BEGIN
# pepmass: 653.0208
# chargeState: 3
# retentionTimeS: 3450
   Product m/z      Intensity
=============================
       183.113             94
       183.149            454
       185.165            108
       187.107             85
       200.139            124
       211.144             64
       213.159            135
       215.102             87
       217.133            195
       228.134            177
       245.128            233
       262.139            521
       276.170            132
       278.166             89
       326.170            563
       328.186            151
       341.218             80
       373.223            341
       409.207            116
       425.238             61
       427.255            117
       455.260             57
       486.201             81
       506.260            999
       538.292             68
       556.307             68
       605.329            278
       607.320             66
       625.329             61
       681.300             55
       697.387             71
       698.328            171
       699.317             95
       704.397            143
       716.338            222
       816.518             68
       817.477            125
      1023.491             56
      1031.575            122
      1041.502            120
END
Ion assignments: 262.14 is y2+; 409.21 is y3+; 506.26 is y4+; 605.33 is y5+; 704.40 is y6+; 817.48 is y7+; 1031.58 is y9+; 228.13 is b2+; 341.22 is b3+; 455.26 is b4+; 556.31 is b5+; 716.34 is b6+; 1041.50 is b9+; 538.29 is b5-H2O+; 698.33 is b6-H2O+; 699.32 is b6-NH3+; 1023.49 is b9-H2O+; 200.14 is a2+; 183.15 is int PI-CO; 185.17 is int VI-CO; 187.11 is int DV-CO; 211.14 is int PI; 213.16 is int VI; 215.10 is int DV; 217.13 is int PF-CO; 245.13 is int PF; 276.17 is int FK; 326.17 is int PID; 328.19 is int IDV; 373.22 is int PFK; 425.24 is int PIDV; 427.26 is int DVLV; 486.20 is int C[+57.0215]PID
Top hit: QVINTC[+57.0215]PIDVLVVPFKD 0.99
Elemental formula: C89H145N21O26S | Precursor error: +0.8 ppm | Bond coverage: 13 of 16 | Taxon: Aliivibrio salmonicida | Precursor neutral mass: 1956.041 Da | Stretches of unproven order: Q1-V2, P7-I8, K16-D17

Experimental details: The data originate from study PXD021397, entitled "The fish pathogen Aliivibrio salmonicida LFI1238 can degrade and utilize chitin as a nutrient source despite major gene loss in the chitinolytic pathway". Origin (species): Aliivibrio salmonicida LFI1238. Recorded for this sample: strain: LFI1238; medium: minimal medium with 1% beta-chitin as sole carbon source; time: mid-exponential phase. The proteins were cleaved with trypsin. The measurements used Q Exactive as the mass spectrometer and HCD for fragmentation.